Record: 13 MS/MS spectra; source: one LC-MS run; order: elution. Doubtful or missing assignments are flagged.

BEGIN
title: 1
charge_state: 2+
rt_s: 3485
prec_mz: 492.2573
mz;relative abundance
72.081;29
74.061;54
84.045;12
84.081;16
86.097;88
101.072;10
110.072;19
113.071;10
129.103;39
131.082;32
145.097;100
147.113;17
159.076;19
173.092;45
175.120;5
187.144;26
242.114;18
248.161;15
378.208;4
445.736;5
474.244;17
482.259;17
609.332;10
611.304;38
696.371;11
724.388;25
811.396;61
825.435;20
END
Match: GTTLQ[Deamidated]YATK
Est. probability: 99%
Close rivals: nothing close
Ion assignments: y1+ 147.11, y2+ 248.16, y4+ 482.26, y5+ 611.30, y6+ 724.39, y7+ 825.44, b2+ 159.08, y1-H2O+ 129.10, b3-H2O+ 242.11, a2+ 131.08, immonium T 74.06, immonium K-NH3 84.08, immonium L/I 86.10

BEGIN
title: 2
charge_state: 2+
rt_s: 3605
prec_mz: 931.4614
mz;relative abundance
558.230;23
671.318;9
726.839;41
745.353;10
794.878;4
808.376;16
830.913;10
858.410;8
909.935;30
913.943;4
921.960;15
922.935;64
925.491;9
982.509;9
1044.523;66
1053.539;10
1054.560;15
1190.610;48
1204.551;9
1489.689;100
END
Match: AEHGYIHAGPPGAGHYVK at M+1
Est. probability: 90%
Close rivals: nothing close
Ion assignments: y9+ 925.49, y10+ 982.51, y11+ 1053.54, y12+ 1190.61, y16++ 830.91, b5+ 558.23, b6+ 671.32, b7+ 808.38, b15++ 726.84, p-H2O++ 921.96

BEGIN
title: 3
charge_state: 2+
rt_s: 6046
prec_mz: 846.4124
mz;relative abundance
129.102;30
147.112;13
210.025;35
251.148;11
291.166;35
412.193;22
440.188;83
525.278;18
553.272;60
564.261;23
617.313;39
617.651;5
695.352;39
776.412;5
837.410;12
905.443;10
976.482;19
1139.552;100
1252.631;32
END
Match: SSQHIYAQ[Deamidated]VISADGSK
Est. probability: 98%
Close rivals: nothing close
Ion assignments: y1+ 147.11, y3+ 291.17, y6+ 564.26, y8+ 776.41, y9+ 905.44, y10+ 976.48, y11+ 1139.55, y12+ 1252.63, y13++ 695.35, b4+ 440.19, b5+ 553.27, y1-H2O+ 129.10, a4+ 412.19, a5+ 525.28, p-H2O++ 837.41, int. HI 251.15

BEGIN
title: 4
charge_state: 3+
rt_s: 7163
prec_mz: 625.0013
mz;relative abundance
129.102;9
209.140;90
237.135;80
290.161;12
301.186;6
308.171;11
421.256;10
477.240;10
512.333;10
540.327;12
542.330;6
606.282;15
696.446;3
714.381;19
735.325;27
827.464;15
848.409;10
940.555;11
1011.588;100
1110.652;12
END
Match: KLGNLVAAEQLEESQSR at M+1
Est. probability: 90%
Close rivals: nothing close
Ion assignments: y4+ 477.24, y5+ 606.28, y6+ 735.33, y7+ 848.41

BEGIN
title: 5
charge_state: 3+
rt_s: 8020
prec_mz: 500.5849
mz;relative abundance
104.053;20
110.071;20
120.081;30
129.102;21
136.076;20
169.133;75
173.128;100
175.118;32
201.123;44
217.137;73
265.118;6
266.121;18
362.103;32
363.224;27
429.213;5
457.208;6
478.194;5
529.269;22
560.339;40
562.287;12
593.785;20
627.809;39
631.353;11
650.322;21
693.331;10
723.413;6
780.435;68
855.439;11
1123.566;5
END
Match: IMMDDLGYGISKR at M+1
Est. probability: 70%
Close rivals: LMMDDLGYGISKR at M+1, probability 25%
Ion assignments (top candidate): y1+ 175.12, y6+ 723.41, y7+ 780.44, y10+ 1123.57, y10++ 562.29, y11++ 627.81, y12++ 693.33, a2+ 217.14, int. MDD 362.10, immonium M 104.05, immonium Y 136.08

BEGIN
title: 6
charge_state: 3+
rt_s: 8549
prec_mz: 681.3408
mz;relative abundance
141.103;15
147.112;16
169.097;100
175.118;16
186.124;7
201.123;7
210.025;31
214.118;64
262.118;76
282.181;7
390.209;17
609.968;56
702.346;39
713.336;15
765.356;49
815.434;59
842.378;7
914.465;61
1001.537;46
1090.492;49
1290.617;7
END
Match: VNPAIQQTVTFEHADGWK at M+1
Est. probability: 90%
Close rivals: nothing close
Ion assignments: y1+ 147.11, y3+ 390.21, y6+ 713.34, y7+ 842.38, y9+ 1090.49, y11+ 1290.62, y16+++ 609.97, b2+ 214.12, y13-NH3++ 765.36, a2+ 186.12, int. PAI 282.18

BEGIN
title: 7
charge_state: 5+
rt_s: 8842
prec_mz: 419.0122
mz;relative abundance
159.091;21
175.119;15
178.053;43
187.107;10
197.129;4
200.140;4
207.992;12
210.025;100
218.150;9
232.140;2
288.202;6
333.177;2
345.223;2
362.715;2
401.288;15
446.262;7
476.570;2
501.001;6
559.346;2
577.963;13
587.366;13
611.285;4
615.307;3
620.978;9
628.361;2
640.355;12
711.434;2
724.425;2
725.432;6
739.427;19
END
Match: AGTEWLRDHNADHWLLR at M+1
Est. probability: 90%
Close rivals: nothing close
Ion assignments: y1+ 175.12, y2+ 288.20, y3+ 401.29, y4+ 587.37, y5+ 724.43, y5++ 362.72, y13+++ 577.96, y14+++ 620.98, immonium W 159.09, y5+ M+1 725.43

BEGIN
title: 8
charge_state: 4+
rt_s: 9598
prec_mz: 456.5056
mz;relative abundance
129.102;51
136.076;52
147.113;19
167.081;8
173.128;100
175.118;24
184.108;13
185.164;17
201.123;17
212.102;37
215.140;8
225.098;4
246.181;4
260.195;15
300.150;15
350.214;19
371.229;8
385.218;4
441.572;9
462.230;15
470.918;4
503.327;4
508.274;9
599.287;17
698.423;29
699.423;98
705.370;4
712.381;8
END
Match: SIVLSHVNIFLHDTAR at M+1
Est. probability: 99%
Close rivals: nothing close
Ion assignments: y1+ 175.12, y4+ 462.23, y5+ 599.29, y5++ 300.15, y6+ 712.38, y11+++ 441.57, y12++ 705.37, y13+++ 508.27, b2+ 201.12, a2+ 173.13

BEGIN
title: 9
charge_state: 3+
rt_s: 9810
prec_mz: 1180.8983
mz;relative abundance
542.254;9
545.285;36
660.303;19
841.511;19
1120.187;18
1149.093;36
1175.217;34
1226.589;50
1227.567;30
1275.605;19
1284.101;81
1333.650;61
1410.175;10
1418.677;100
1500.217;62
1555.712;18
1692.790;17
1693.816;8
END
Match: AINDQYGIVN[Deamidated]GHVETVHSFTNDQNLIDNFHK
Est. probability: 45%
Close rivals: ALNDQYGIVN[Deamidated]GHVETVHSFTNDQNLIDNFHK, probability 45%
Ion assignments (top candidate): y4+ 545.29, y5+ 660.30, y14+ 1692.79, y21++ 1226.59, y22++ 1284.10, y23++ 1333.65, y25++ 1418.68, y26++ 1500.22, b5+ 542.25, b28++ 1555.71, y22-NH3++ 1275.61, y25-NH3++ 1410.18, b16-H2O+ 1693.82, p-NH3+++ 1175.22

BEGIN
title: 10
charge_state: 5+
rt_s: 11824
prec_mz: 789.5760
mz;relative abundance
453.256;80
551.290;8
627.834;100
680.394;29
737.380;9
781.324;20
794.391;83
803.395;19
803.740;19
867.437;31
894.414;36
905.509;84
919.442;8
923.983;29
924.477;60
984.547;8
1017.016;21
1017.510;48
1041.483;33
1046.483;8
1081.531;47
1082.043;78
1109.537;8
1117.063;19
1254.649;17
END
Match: SPDHC[Carbamidomethyl]LALFFMDTPPEDHRHFDTSALPQYGTLVK at M+1
Est. probability: 45%
Close rivals: SPDHC[Carbamidomethyl]LALFFM[Oxidation]DTPPEDHRHFDTAALPQYGTLVK at M+1, probability 10%
Ion assignments (top candidate): y6+ 680.39, y8+ 905.51, y8++ 453.26, y21+++ 803.40, b7+ 781.32, b8+ 894.41, b9+ 1041.48

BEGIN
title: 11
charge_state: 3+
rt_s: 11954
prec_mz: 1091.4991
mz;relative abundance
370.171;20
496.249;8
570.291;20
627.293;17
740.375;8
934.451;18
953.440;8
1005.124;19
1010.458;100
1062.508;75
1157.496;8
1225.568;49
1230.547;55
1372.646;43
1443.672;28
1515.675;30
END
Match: LEPGSQTVFEYDGQNYAFYGAGHLMGTYR at M+1
Est. probability: 85%
Close rivals: nothing close
Ion assignments: y4+ 496.25, y5+ 627.29, y6+ 740.38, y8+ 934.45, y10+ 1062.51, y11+ 1225.57, y12+ 1372.65, y13+ 1443.67, y17++ 953.44, y21++ 1230.55, y27+++ 1010.46, int. PGSQ 370.17, int. PGSQTV 570.29

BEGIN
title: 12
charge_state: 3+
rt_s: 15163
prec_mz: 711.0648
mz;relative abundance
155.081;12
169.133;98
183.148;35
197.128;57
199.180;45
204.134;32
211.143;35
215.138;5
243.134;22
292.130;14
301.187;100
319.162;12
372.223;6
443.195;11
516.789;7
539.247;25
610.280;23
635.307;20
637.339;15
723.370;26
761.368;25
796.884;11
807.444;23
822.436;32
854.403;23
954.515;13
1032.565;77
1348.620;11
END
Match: YQVAGLSLPGLPIVLAGYN[Deamidated]GK
Est. probability: 90%
Close rivals: nothing close
Ion assignments: y2+ 204.13, y3+ 319.16, y5+ 539.25, y6+ 610.28, y7+ 723.37, y8+ 822.44, y10+ 1032.57, y10++ 516.79, b2+ 292.13

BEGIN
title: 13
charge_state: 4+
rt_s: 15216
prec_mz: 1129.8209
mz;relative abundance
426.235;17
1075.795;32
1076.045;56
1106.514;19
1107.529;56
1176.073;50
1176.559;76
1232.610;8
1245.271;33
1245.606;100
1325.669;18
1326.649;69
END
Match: TNPLILEPQKTADAC[Carbamidomethyl]VIWLHGLGADRYDFLPVAEFMQER at M+2
Est. probability: 55%
Close rivals: nothing close
Ion assignments: y9+ 1106.51, y19++ 1107.53, y20++ 1176.07, y21++ 1232.61, y22++ 1325.67, y32+++ 1245.27, b4+ 426.24, y32+++ M+1 1245.61

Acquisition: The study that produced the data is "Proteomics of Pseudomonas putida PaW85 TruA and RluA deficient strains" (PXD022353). Sample origin: Pseudomonas putida KT2440. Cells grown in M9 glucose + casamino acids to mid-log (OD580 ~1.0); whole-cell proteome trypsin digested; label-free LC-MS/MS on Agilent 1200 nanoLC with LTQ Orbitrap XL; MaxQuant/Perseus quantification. Experimental condition: strain: PaW85 (KT2440 isogenic); material: whole cells; genotype: wild type; medium: M9 glucose + casamino acids; time: mid-log phase. Proteins were subjected to digestion with trypsin. Spectrometer: LTQ Orbitrap XL.